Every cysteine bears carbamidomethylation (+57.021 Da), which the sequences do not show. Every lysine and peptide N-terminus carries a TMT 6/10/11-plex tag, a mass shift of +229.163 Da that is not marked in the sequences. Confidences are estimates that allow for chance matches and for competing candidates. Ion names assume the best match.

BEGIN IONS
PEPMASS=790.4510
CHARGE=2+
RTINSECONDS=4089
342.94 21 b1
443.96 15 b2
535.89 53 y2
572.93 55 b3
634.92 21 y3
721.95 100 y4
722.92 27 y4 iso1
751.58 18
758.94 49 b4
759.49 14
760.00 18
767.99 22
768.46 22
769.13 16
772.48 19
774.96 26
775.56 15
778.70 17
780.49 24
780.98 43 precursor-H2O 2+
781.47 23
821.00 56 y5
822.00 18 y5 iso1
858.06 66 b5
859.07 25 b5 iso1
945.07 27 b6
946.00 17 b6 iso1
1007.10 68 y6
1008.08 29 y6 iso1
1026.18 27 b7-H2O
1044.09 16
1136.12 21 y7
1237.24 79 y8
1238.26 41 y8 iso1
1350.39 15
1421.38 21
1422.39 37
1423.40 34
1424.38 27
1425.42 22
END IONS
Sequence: ITEWVSVCK - 0.99
Molecular formula: C66[13C]8H120N14[15N]2O19S; Calculated mass: 1578.8845 Da; Protein: Protein Wnt-10a (WNT10A, Q9GZT5); Protein positions: 409-417; Organism: Homo sapiens; Neutral mass: 1578.887 Da

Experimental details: Species: Homo sapiens. Capsules decellularized, lysed in SDS, S-trap trypsin digestion, TMT 11-plex labeling, pH 9 reversed-phase step elution by ACN percentage, then low-pH C18 nanoLC on Orbitrap Fusion with MS3 reporter detection. Conditions of this sample: material: lens capsule; fraction: 35% acetonitrile elution step. For digestion, trypsin was used. The spectra come from Orbitrap Fusion, and fragmentation was by CID. The fragment scans are low resolution (about ±0.5 m/z).